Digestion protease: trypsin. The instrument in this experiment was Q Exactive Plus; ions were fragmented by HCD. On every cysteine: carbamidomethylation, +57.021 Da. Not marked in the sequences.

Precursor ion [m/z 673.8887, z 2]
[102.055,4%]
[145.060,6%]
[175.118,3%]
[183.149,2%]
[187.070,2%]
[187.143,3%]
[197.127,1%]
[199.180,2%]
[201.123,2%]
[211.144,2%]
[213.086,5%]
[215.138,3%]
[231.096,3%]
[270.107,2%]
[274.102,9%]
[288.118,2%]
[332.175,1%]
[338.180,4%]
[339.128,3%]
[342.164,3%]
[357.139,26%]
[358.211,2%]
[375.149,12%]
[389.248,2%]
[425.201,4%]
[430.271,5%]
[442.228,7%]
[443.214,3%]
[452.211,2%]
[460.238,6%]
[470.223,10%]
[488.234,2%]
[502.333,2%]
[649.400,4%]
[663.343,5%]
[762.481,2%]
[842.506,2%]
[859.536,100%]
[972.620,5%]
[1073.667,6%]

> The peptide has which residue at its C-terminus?
Arginine (R)

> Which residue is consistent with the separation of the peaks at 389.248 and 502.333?
With a residue mass of 113.084, leucine or isoleucine (L/I) matches the gap of 113.085.

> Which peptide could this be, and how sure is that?
SGETIPLFITLR
Confidence: 0.99

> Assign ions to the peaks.
imm. E = 102.055, b2 = 145.060, y1 = 175.118, IP-CO internal = 183.149, GE internal = 187.070, TI-CO internal = 187.143, TI-H2O internal = 197.127, IP internal = 211.144, ET-H2O internal = 213.086, TI internal = 215.138, ET internal = 231.096, GET-H2O internal = 270.107, b3 = 274.102, GET internal = 288.118, b4-H2O = 357.139, PLF internal = 358.211, b4 = 375.149, y3 = 389.248, y7(2+) = 430.271, a5 = 460.238, b5-H2O = 470.223, b5 = 488.234, y4 = 502.333, y5 = 649.400, y6 = 762.481, y7-NH3 = 842.506, y7 = 859.536, y8 = 972.620, y9 = 1073.667

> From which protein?
Subtilisin-like protease SBT2.5 (AXG93_4542s1220, A0A176W233), residues 793 to 804.

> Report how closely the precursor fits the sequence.
The m/z should be 673.8876 in theory, so the error is +1.7 ppm.